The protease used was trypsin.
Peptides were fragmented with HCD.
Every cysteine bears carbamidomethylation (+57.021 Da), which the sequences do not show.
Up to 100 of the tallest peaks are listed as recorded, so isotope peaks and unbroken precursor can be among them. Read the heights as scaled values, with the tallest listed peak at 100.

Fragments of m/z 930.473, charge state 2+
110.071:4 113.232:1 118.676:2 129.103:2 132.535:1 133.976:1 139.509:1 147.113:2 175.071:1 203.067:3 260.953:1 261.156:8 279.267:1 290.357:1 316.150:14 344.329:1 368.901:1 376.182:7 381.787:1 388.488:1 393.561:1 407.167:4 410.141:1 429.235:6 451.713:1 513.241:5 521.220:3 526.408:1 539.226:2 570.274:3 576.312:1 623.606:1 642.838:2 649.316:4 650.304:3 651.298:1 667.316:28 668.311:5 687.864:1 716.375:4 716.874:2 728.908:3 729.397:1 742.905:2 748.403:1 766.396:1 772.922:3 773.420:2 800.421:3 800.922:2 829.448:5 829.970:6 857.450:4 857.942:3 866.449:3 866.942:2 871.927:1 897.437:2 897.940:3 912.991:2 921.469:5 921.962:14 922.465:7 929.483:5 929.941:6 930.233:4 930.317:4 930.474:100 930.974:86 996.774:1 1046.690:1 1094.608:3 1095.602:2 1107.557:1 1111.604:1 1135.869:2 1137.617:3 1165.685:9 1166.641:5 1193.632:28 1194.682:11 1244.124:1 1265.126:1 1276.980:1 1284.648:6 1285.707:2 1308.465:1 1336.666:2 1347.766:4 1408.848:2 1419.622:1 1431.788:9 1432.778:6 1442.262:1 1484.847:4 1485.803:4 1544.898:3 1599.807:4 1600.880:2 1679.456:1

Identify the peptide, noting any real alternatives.
SDIIFFQRSVPGHDNK
Confidence: 0.99
Could also be: none close

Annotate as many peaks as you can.
y(1) 147.113, y(2) 261.156, y(3) 376.182, y(4) 513.241, y(5) 570.274, y(6) 667.316, y(7) 766.396, y(11) 1284.648, y(11)++ 642.838, y(12)++ 716.375, y(14)++ 829.448, b(2) 203.067, b(3) 316.150, b(4) 429.235, b(5) 576.312, b(10) 1193.632, b(14) 1599.807, y(1)-H2O 129.103, y(6)-H2O 649.316, y(6)-NH3 650.304, a(2) 175.071, parent-H2O++ 921.469, parent-NH3++ 921.962, parent++ 930.474, internal PGHD 407.167, immonium H 110.071, y(12)++ 13C 716.874, parent-NH3++ 13C 922.465, parent++ 13C 930.974

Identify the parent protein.
Interleukin-18 (IL18, Q14116), residues 133 to 148.

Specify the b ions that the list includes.
b2, b3, b4, b5, b10 and b14.

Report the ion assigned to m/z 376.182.
At m/z 376.182 the ion is y(3), which denotes the last 3 residues (DNK), charge 1+.

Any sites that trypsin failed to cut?
1 skipped, after R8.